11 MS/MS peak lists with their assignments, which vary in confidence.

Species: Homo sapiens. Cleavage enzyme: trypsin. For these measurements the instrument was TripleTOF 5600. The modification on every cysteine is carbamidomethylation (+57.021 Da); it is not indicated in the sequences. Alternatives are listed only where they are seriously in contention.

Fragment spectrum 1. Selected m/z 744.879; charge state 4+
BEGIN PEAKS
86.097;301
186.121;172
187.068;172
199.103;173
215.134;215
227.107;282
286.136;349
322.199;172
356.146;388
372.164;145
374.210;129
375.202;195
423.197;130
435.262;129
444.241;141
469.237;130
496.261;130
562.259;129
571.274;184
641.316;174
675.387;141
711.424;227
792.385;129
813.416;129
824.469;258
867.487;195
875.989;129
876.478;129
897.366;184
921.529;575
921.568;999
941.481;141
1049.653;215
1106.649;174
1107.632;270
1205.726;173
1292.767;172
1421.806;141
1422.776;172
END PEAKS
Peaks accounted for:
y5+ 711.424
y7+ 921.568
y8+ 1049.653
y10+ 1205.726
y11+ 1292.767
y12+ 1421.806
y15++ 875.989
b2+ 187.068
b3+ 286.136
y15-NH3++ 867.487
int PEE 356.146
imm. L/I 86.097
First choice: GEVLPEEITEESLEESVGKPLYLIFR
Estimated probability: 90%
Elemental formula: C135H214N30O45; Share of listed intensity explained: 41%; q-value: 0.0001; Protein: Integrator complex subunit 3 (INTS3, Q68E01)

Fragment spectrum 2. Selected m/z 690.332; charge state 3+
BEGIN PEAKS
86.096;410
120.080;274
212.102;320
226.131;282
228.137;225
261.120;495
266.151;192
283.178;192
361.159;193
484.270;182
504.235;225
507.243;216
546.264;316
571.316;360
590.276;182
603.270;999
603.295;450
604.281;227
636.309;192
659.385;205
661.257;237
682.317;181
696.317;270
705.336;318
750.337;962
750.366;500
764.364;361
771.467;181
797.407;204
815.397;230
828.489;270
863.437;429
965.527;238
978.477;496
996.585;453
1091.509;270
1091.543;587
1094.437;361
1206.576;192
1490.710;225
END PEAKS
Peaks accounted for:
y5+ 546.264
y6+ 603.295
y7+ 750.366
y8+ 863.437
y10+ 1091.543
b3+ 228.137
b9+ 978.477
b11+ 1206.576
b8-H2O+ 797.407
imm. L/I 86.096
imm. F 120.080
First choice: GLGEFTPLYPMLFGGGQER
Estimated probability: 90%
Elemental formula: C95H141N23O27S; Share of listed intensity explained: 31%; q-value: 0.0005; Protein: Selenocysteine lyase (SCLY, Q96I15)

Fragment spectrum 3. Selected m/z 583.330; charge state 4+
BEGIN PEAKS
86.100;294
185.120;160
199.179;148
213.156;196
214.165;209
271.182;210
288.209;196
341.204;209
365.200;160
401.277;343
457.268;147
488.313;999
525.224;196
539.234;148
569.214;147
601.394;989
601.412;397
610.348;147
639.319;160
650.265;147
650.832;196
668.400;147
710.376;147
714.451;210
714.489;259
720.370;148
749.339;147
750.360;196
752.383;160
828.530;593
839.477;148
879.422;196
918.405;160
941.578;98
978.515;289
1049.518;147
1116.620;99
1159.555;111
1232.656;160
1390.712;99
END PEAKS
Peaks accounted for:
y4+ 488.313
y5+ 601.412
y6+ 714.489
y7+ 828.530
b2+ 213.156
b9+ 978.515
y13-NH3++ 668.400
b13-H2O++ 650.832
First choice: VLQICAGHVPGVSALNLLSLLR
Estimated probability: 90%
Elemental formula: C104H180N30O28S; Share of listed intensity explained: 33%; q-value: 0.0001; Protein: Centromere protein M (CENPM, Q9NSP4)

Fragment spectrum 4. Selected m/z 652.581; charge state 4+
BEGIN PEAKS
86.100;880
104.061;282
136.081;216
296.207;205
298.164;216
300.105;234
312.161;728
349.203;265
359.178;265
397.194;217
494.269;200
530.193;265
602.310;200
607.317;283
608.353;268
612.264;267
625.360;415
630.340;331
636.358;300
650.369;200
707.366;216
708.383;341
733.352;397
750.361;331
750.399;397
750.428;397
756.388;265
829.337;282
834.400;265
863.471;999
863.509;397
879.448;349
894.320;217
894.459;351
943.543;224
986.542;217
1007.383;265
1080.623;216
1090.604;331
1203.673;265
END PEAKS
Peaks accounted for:
y3+ 349.203
y6+ 636.358
y7+ 750.399
y8+ 863.471
y10+ 1090.604
y11+ 1203.673
y15++ 834.400
b6+ 625.360
First choice: ISIPVDISDSDMMLNIINSSITTK
Estimated probability: 90%
Elemental formula: C111H191N27O40S2; Share of listed intensity explained: 25%; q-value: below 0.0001; Protein: T-complex protein 1 subunit gamma (CCT3, P49368)

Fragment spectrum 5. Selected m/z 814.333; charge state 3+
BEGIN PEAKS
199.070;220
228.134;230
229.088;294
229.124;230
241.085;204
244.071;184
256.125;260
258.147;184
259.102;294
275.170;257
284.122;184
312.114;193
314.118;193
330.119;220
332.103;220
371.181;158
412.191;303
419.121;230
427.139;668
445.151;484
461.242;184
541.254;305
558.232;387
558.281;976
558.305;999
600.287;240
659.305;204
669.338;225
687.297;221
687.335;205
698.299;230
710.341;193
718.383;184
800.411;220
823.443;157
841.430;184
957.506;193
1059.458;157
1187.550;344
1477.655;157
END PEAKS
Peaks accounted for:
y2+ 275.170
y3+ 461.242
y4+ 558.305
y5+ 687.335
y6+ 800.411
y9+ 1187.550
b3+ 330.119
b4+ 445.151
b5+ 558.232
y2-NH3+ 258.147
y5-H2O+ 669.338
b3-H2O+ 312.114
b4-H2O+ 427.139
b6-H2O+ 687.297
int DTD 332.103
int PWQ 412.191
First choice: [Acetyl]-ADTDLFMECEEEELEPWQK
Estimated probability: 90%
Elemental formula: C105H153N23O40S2; Share of listed intensity explained: 48%; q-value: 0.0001; Protein: Pogo transposable element with ZNF domain (POGZ, Q7Z3K3)

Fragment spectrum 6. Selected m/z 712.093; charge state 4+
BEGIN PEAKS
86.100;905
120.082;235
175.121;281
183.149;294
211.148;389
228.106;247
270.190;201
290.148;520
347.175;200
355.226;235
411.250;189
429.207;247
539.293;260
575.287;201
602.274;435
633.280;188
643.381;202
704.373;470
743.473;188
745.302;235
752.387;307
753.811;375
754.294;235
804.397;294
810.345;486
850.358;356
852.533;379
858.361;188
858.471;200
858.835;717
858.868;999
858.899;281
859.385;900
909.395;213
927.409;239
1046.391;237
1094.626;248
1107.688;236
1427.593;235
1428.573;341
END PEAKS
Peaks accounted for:
y1+ 175.121
y2+ 290.148
y13++ 753.811
y14++ 810.345
y15++ 858.868
b6+ 704.373
y7-NH3+ 858.361
y13-NH3++ 745.302
y15-NH3++ 850.358
imm. F 120.082
First choice: VIFWSALAGAIPLNGDSEEEANRDDR
Estimated probability: 60%
Alternative assignments: something else (confidence 40%)

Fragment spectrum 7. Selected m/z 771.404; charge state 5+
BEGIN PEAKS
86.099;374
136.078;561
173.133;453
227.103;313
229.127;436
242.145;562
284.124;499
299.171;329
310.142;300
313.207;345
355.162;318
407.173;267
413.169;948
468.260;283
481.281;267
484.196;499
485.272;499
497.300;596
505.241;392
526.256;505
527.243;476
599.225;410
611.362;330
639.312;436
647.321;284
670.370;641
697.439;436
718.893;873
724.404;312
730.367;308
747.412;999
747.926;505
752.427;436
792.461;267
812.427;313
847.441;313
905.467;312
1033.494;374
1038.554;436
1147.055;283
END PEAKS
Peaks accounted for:
y13++ 670.370
y14++ 718.893
y15++ 747.412
y17++ 847.441
y2-NH3+ 229.127
y7-H2O+ 752.427
y9-NH3+ 1038.554
b5-H2O+ 481.281
int PGE 284.124
int LGQ 299.171
int PEQ 355.162
int PGEE 413.169
imm. L/I 86.099
First choice: TVLGQVVLPGEELLLPEQEDAEGPGGAVERPLSLNAR
Estimated probability: 60%
Alternative assignments: something else (confidence 40%)

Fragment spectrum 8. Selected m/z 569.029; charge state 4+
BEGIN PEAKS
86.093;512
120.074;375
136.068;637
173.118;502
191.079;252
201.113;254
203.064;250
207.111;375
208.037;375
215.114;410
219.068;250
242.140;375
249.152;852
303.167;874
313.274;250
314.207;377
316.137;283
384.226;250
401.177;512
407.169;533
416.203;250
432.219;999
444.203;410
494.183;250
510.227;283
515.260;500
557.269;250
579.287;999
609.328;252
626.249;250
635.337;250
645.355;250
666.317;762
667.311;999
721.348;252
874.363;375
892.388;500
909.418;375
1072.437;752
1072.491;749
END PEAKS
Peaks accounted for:
y3+ 432.219
y4+ 579.287
y5+ 666.317
b3+ 314.207
b6+ 645.355
y7-NH3+ 892.388
First choice: SLLSMLSDLQIYQDSFEQR
Estimated probability: 90%
Elemental formula: C99H157N25O34S; Share of listed intensity explained: 21%; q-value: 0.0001; Protein: Cullin-4B (CUL4B, Q13620)

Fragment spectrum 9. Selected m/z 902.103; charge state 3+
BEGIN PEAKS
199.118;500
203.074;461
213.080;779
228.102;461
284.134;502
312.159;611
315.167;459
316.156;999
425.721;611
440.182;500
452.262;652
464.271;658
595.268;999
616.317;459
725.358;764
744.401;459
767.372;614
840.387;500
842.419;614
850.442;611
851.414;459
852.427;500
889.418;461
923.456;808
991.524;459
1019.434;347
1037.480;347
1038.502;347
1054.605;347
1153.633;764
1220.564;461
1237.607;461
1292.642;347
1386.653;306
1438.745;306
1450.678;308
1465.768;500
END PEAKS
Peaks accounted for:
y5+ 595.268
y8+ 852.427
y9+ 923.456
y10+ 1037.480
y12+ 1237.607
b7+ 744.401
y12-NH3+ 1220.564
b13-NH3+ 1450.678
First choice: TTSDLLLVM[Oxidation]SNLYSLNAGSLTMSEK
Estimated probability: 90%
Elemental formula: C115H194N28O42S2; Share of listed intensity explained: 22%; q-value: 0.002; Protein: UTP--glucose-1-phosphate uridylyltransferase (UGP2, Q16851)

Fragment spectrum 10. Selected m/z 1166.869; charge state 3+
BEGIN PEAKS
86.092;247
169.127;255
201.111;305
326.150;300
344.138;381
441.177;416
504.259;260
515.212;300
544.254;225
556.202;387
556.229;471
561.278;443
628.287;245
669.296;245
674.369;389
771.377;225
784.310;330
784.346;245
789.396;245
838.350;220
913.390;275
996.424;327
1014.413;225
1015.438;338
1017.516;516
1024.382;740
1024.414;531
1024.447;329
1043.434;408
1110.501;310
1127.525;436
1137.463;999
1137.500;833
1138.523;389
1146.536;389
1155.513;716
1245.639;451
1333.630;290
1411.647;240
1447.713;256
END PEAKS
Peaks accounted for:
y4+ 504.259
y5+ 561.278
y6+ 674.369
y7+ 789.396
y9+ 1017.516
y10+ 1146.536
y11+ 1245.639
b8+ 913.390
b10+ 1155.513
y5-NH3+ 544.254
y7-H2O+ 771.377
b7-H2O+ 838.350
b9-H2O+ 1024.414
b10-H2O+ 1137.500
b12-H2O+ 1333.630
First choice: EPWDGRDGELPVEDDIDLSDVELDDLGKDEL
Estimated probability: 90%
Elemental formula: C149H228N36O61; Share of listed intensity explained: 40%; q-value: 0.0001; Protein: Protein disulfide-isomerase A6 (PDIA6, Q15084)

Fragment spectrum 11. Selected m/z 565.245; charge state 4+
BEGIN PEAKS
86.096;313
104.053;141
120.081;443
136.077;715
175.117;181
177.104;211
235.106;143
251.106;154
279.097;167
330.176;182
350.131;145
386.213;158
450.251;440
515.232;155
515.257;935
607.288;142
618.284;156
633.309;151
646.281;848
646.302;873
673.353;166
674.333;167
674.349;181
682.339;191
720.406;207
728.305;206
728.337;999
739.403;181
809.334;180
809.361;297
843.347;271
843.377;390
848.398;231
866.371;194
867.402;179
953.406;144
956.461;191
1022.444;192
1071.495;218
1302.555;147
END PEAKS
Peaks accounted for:
y1+ 175.117
y3+ 450.251
y5+ 728.337
y6+ 843.377
y7+ 956.461
y8+ 1071.495
b4+ 386.213
b5+ 515.257
b6+ 646.302
b7+ 809.361
b8+ 866.371
b9+ 953.406
b12+ 1302.555
b10-H2O+ 1022.444
int SF 235.106
int DY 279.097
imm. L/I 86.096
imm. M 104.053
imm. F 120.081
imm. Y 136.077
First choice: RSAAEMYGSSFDLDYDFQR
Estimated probability: 99%
Elemental formula: C98H140N26O34S; Share of listed intensity explained: 63%; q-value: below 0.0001; Protein: Isoform C1 of Heterogeneous nuclear ribonucleoproteins C1/C2 (HNRNPC, P07910-2)